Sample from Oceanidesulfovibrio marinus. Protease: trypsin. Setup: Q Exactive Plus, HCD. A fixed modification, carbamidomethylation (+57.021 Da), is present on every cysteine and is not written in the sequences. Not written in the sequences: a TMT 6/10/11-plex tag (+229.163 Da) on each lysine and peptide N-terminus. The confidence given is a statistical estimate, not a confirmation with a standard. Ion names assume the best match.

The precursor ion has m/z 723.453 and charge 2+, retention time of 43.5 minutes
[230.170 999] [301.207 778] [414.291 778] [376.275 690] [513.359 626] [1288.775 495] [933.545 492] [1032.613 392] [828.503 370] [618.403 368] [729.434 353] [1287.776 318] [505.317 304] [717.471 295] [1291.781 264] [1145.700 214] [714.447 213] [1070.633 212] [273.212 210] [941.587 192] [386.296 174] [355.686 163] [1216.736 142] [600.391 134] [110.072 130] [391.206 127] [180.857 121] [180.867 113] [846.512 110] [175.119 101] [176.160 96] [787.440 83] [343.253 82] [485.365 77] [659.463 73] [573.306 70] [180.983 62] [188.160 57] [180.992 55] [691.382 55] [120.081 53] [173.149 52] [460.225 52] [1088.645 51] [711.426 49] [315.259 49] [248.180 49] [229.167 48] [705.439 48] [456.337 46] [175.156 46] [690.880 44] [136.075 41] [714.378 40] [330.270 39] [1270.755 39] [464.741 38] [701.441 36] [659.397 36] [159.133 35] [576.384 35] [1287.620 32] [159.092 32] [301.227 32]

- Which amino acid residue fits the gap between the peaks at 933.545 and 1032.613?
  The residue mass of valine (V) is 99.068, which matches the gap of 99.068.

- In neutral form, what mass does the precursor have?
  1444.891 Da, the result of (m/z minus 1.00728) times 2.

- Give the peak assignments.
  376.275 is y1+ +K, 505.317 is y2+ +E, 618.403 is y3+ +L, 717.471 is y4+ +V, 846.512 is y5+ +E, 933.545 is y6+ +S, 1032.613 is y7+ +V, 1145.700 is y8+ +I, 301.207 is b1+ +A, 414.291 is b2+ +I, 513.359 is b3+ +V, 600.391 is b4+ +S, 729.434 is b5+ +E, 828.503 is b6+ +V, 941.587 is b7+ +L, 1070.633 is b8+ +E, 711.426 is b5-H2O+, 273.212 is a1+, 386.296 is a2+, 485.365 is a3+, 701.441 is a5+, 714.447 is parent-H2O++, 230.170 is tag ion

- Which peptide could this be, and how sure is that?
  AIVSEVLEK
Chance of being right: 99%

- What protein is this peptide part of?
  endopeptidase La (E8L03_15900, A0ABX6NI45), residues 226 to 234; number of other genes with the same peptide: 1.

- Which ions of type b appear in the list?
  b1, b2, b3, b4, b5, b6, b7 and b8.

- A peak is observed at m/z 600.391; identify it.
  The peak at m/z 600.391 belongs to b4+, i.e. the first 4 residues (AIVS), charge 1+.